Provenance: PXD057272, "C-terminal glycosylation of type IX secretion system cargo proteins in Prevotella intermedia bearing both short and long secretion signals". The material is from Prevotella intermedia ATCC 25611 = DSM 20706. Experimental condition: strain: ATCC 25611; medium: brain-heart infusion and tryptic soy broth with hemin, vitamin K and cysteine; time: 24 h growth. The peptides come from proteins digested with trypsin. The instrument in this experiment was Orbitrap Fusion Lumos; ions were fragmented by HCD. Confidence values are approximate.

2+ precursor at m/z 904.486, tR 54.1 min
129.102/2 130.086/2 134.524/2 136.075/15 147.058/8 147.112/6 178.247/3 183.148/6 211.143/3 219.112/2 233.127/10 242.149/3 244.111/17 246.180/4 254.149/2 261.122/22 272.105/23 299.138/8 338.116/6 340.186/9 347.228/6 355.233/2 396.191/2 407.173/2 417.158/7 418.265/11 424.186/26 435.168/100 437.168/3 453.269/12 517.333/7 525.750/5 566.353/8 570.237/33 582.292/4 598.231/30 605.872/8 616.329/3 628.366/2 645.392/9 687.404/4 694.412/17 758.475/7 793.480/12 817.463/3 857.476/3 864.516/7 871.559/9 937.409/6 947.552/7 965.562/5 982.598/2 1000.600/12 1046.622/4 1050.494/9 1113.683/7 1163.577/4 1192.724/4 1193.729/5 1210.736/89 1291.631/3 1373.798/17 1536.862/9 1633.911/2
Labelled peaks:
147.112: y1
246.180: y2
347.228: y3
418.265: y4
517.333: y5
645.392: y6
758.475: y7
871.559: y8
1000.600: y9
1113.683: y10
1210.736: y11
605.872: y11^2
1373.798: y12
687.404: y12^2
1536.862: y13
1633.911: y14
817.463: y14^2
272.105: b2
435.168: b3
598.231: b4
937.409: b7
1050.494: b8
1163.577: b9
1291.631: b10
129.102: y1-H2O
130.086: y1-NH3
628.366: y6-NH3
982.598: y9-H2O
1192.724: y11-H2O
417.158: b3-H2O
147.058: a1
244.111: a2
407.173: a3
570.237: a4
183.148: internal PI-CO
211.143: internal PI
233.127: internal PY-CO
242.149: internal LQ
261.122: internal PY
340.186: internal PIE
355.233: internal LLQ
424.186: internal PYY
453.269: internal PIEL
566.353: internal PIELL
694.412: internal PIELLQ
136.075: immonium Y
1193.729: y11-H2O iso1
Best candidate: (+43.01)-MPYYPIELLQVATVK - 40%; or (+43.01)-MPYYPLELLQVATVK - 40%; or none of these - 20%
I/L variants: identical fragment masses.